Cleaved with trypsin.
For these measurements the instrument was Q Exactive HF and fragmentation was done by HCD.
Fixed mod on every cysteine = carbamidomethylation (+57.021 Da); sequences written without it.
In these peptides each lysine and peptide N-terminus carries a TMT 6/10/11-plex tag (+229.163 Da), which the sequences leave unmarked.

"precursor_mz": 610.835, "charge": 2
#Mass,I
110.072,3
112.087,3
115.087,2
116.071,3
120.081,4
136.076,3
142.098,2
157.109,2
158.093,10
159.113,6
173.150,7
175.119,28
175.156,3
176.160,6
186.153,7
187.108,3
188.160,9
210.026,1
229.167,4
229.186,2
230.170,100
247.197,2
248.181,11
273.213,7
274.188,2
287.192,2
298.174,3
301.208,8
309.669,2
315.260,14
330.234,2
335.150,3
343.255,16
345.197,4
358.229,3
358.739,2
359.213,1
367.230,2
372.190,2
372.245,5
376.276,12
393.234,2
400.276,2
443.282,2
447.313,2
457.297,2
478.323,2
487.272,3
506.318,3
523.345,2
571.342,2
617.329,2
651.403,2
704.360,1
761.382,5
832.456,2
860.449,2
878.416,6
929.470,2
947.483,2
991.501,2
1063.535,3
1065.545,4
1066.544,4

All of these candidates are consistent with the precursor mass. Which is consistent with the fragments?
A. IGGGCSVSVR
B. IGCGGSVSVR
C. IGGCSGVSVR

Result: C, IGGCSGVSVR. In terms of matched b and y ions, the counts are 9 for A, 9 for B and 11 for C.

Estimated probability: 99%
Annotated peaks: [(175.119, "y1"), (274.188, "y2"), (878.416, "y9"), (343.255, "b1"), (400.276, "b2"), (457.297, "b3"), (617.329, "b4"), (704.360, "b5"), (761.382, "b6"), (860.449, "b7"), (947.483, "b8"), (157.109, "y1-H2O"), (158.093, "y1-NH3"), (929.470, "b8-H2O"), (315.260, "a1"), (832.456, "a7"), (112.087, "immonium R-NH3"), (230.170, "intact tag")]